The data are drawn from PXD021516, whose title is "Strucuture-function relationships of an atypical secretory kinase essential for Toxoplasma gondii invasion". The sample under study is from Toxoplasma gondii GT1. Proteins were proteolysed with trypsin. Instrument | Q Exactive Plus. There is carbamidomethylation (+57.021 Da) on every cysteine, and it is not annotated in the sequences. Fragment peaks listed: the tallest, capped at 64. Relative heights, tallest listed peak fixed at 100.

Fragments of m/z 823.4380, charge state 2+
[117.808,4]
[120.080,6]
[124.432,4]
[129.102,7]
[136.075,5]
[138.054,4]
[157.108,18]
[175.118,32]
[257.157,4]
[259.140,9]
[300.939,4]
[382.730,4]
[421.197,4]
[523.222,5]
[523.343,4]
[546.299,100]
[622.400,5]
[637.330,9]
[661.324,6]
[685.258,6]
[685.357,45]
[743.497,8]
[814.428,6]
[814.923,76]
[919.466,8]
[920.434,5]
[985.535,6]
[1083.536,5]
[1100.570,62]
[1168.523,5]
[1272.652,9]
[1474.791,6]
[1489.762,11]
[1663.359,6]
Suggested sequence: RGPLVVYAEDNGVTR, strong, 90%
Chemical formula: C71H116N22O23; Error: +1.9 ppm; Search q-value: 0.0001; From protein: Ribosomal protein RPL4 (TGGT1_309120, A0A125YTR1); Species: Toxoplasma gondii; Precursor neutral mass: 1644.861 Da; Order not shown by the fragments: G2-V6, Y7-E9, N11-T14
Ions assigned: 136.08 = immonium Y, 157.11 = y1-H2O, 175.12 = y1, 259.14 = y2-NH3, 546.30 = y5, 622.40 = b6, 661.32 = y6, 814.43 = precursor-H2O(2+), 814.92 = precursor-NH3(2+), 985.54 = b9, 1083.54 = b10-NH3, 1100.57 = b10, 1489.76 = y14